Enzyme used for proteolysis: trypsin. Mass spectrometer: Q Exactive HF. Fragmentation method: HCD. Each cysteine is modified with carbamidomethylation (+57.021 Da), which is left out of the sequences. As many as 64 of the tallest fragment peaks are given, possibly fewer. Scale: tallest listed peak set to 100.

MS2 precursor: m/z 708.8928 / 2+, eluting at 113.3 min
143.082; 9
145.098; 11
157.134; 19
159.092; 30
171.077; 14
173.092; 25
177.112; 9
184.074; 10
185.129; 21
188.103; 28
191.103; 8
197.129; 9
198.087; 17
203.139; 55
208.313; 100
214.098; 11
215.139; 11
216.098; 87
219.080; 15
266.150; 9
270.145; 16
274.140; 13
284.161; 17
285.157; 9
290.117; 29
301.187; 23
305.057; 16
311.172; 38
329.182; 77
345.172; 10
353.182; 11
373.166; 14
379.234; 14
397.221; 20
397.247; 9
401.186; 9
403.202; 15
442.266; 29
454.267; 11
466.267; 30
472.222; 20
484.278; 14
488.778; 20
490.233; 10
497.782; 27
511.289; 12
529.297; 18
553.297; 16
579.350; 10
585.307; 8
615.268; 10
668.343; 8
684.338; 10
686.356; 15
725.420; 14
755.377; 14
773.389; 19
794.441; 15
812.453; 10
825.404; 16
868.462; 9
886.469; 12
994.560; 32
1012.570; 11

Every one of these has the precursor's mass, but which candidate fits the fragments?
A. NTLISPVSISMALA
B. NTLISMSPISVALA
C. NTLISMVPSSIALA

Choice A (NTLISPVSISMALA). Tally of matched b and y ions: 8 for A, 5 for B and 5 for C.

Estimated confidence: 0.99
Matched peaks: 203.139 = y2, 216.098 = b2, 329.182 = b3, 442.266 = b4, 529.297 = b5, 725.420 = b7, 812.453 = b8, 1012.570 = b10, 185.129 = y2-H2O, 198.087 = b2-H2O, 311.172 = b3-H2O, 511.289 = b5-H2O, 794.441 = b8-H2O, 994.560 = b10-H2O, 188.103 = a2, 301.187 = a3, 266.150 = int SPV-H2O, 284.161 = int SPV, 290.117 = int SMA, 397.247 = int ISPV, 403.202 = int ISMA, 484.278 = int PVSIS